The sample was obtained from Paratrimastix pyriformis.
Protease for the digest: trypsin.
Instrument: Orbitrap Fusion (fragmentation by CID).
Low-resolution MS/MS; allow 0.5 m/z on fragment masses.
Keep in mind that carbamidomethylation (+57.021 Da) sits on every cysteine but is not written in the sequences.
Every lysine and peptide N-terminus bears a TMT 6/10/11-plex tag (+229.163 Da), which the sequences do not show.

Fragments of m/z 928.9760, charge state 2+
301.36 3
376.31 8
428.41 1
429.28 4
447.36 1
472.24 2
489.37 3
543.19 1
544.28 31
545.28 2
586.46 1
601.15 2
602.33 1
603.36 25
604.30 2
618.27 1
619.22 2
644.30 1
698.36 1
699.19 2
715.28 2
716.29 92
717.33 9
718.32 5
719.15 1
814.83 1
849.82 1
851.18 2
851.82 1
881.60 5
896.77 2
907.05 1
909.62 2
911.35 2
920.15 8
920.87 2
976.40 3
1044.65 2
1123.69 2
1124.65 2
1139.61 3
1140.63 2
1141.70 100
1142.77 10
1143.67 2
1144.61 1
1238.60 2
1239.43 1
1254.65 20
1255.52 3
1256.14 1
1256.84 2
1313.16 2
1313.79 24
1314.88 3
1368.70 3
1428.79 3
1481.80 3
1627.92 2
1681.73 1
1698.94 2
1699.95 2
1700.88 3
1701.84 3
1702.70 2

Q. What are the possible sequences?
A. AQDGDPYYDNLK (99%)

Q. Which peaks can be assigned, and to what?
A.
1141.70 y7+
716.29 b5+
544.28 b3+
603.36 y3+
1313.79 y9+
1254.65 b9+
1142.77 y7+ isotope
717.33 b5+ isotope
920.15 parent-H2O++
376.31 y1+
881.60 y5+
429.28 b2+
1481.80 b11+
1314.88 y9+ isotope
489.37 y2+
1428.79 y10+
1368.70 b10+
301.36 b1+
976.40 b7+
1139.61 b8+
1255.52 b9+ isotope
604.30 y3+ isotope
1124.65 y7-NH3+
545.28 b3+ isotope
1140.63 b8+ isotope